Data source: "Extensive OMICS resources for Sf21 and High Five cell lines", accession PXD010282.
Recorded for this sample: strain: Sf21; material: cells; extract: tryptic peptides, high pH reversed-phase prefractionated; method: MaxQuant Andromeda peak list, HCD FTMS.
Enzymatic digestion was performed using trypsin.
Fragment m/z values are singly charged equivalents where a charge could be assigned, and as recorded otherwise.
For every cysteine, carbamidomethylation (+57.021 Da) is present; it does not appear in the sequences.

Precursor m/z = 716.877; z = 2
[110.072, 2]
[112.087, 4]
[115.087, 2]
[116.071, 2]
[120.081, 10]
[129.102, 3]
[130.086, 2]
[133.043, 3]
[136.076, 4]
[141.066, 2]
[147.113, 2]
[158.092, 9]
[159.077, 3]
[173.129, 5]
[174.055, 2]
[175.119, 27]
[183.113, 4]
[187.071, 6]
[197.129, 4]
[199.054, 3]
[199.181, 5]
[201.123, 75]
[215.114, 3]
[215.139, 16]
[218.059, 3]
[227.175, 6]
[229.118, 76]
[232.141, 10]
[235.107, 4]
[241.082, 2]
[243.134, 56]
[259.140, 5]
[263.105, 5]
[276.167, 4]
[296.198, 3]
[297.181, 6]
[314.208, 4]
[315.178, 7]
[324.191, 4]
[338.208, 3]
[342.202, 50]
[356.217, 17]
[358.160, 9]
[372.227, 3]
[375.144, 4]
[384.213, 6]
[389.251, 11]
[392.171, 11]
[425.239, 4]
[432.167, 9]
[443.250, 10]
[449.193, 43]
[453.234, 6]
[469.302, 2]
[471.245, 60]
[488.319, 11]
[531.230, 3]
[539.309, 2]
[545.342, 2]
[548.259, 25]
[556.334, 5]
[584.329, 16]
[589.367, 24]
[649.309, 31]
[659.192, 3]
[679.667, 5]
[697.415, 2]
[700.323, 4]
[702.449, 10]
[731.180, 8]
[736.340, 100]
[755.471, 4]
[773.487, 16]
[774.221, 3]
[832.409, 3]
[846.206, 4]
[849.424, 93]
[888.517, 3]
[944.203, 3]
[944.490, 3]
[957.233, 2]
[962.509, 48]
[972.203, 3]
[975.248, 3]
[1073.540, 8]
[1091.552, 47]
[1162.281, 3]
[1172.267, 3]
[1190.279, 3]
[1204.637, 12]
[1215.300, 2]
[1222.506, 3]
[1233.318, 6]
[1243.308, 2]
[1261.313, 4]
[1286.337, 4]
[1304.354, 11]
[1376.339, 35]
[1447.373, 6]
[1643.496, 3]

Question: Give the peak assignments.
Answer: y(7) at 736.340, y(8) at 849.424, b(2) at 229.118, a(2) at 201.123, b(4) at 471.245, internal IE at 243.134, b(3) at 342.202, y(9) at 962.509, y(10) at 1091.552, y(4) at 449.193, y(6) at 649.309, y(1) at 175.119, y(5) at 548.259, internal IIE at 356.217, b(5) at 584.329, internal IE-CO at 215.139, y(11) at 1204.637, y(3) at 392.171, y(2) at 232.141, a(4) at 443.250, y(4)-NH3 at 432.167, y(1)-NH3 at 158.092, y(10)-H2O at 1073.540, b(4)-H2O at 453.234, internal II at 227.175, internal II-CO at 199.181, a(5) at 556.334, y(3)-NH3 at 375.144, a(3) at 314.208, imm R-NH3 at 112.087, b(3)-H2O at 324.191, internal IIE-H2O at 338.208, internal GC at 218.059, y(5)-NH3 at 531.230, y(9)-H2O at 944.490, imm C(cam) at 133.043, y(2)-NH3 at 215.114, b(6) at 697.415, internal IIEI at 469.302

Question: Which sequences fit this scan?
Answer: DIIEILSTVGCGR [firm, 99%]

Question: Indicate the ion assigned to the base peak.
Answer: The peak at m/z 736.340 is the ion y(7), which here means the last 7 residues (STVGCGR), charge 1+.

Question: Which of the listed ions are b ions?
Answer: b2, b3, b4, b5 and b6.

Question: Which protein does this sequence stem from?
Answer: SFRICE_001332 (SFRICE_001332, A0A2H1VG09, Spodoptera frugiperda), residues 998 to 1010 (shared; other genes: 2).